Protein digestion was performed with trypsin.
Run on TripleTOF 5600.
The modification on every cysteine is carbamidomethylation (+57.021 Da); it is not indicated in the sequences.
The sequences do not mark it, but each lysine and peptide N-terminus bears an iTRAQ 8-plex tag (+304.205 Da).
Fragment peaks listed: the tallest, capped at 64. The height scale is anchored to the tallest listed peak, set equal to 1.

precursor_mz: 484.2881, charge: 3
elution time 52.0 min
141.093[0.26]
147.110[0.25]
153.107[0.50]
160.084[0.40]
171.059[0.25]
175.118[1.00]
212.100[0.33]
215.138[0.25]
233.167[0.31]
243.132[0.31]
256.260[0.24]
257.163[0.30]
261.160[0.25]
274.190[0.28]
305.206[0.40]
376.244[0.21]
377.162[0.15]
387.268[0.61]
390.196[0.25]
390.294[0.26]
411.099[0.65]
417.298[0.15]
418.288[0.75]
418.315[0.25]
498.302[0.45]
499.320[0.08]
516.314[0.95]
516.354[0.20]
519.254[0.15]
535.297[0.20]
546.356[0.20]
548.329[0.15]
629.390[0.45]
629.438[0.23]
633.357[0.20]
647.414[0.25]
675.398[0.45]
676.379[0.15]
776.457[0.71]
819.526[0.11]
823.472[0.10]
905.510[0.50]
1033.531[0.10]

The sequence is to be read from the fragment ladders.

At charge 3+, a precursor m/z of 484.2881 gives a neutral mass of 1449.842 Da.

The y ions, taken from the C-terminus, build up from water plus a proton (19.018):
y1 175.118: +156.100 = R
y2 274.190: +99.072 = V
y3 387.268: +113.078 = L/I
y4 516.314: +129.046 = E
y5 629.390: +113.076 = L/I
y6 776.457: +147.067 = F
y7 905.510: +129.053 = E
Remaining mass between the last y ion and MH+: 545.34 = a gap (could be L/I + Q, after taking off the terminal +304.21, in either order)

The b-ion series, read from the N-terminus, with a start of 1.007 (one proton):
b1 418.288: +417.281 = L/I with the terminal +304.21
b2 546.356: +128.068 = Q
b3 675.398: +129.042 = E

This spectrum was matched to IQEFIELVR, which has a computed mass of 1449.850 Da. The mass differences alone cannot distinguish L from I.

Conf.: firm, 99%
Peak assignments:
mz,ion
175.118,y1
215.138,int IE-CO
243.132,int IE
257.163,y2-NH3
261.160,int FI
274.190,y2
387.268,y3
390.294,a1
418.288,b1
498.302,y4-H2O
516.314,y4
546.356,b2
629.390,y5
647.414,a3
675.398,b3
776.457,y6
905.510,y7